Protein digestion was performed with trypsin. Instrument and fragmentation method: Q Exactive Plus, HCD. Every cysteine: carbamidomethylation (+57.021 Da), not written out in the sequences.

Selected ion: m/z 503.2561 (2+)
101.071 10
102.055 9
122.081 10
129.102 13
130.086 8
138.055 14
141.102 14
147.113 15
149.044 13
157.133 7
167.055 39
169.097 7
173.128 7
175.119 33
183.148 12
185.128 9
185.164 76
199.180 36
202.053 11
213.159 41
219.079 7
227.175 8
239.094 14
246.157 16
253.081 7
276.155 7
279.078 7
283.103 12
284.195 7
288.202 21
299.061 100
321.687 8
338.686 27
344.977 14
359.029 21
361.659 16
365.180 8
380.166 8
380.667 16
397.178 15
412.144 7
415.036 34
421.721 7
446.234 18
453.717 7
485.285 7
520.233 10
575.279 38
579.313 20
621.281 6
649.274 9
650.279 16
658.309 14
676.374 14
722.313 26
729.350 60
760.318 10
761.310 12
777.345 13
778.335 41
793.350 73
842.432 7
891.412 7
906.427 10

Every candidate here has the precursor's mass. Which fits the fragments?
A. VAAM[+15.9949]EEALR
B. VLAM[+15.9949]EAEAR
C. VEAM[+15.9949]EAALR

Choice B, VLAM[+15.9949]EAEAR.

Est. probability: 0.99
Fragment assignments: 102.06 = immonium E, 175.12 = y1, 185.16 = a2, 213.16 = b2, 246.16 = y2, 284.20 = b3, 361.66 = y6²⁺, 365.18 = y7-CH4SO²⁺, 397.18 = y7²⁺, 421.72 = y8-CH4SO²⁺, 446.23 = y4, 453.72 = y8²⁺, 575.28 = y5, 722.31 = y6, 729.35 = y7-CH4SO, 793.35 = y7, 842.43 = y8-CH4SO, 906.43 = y8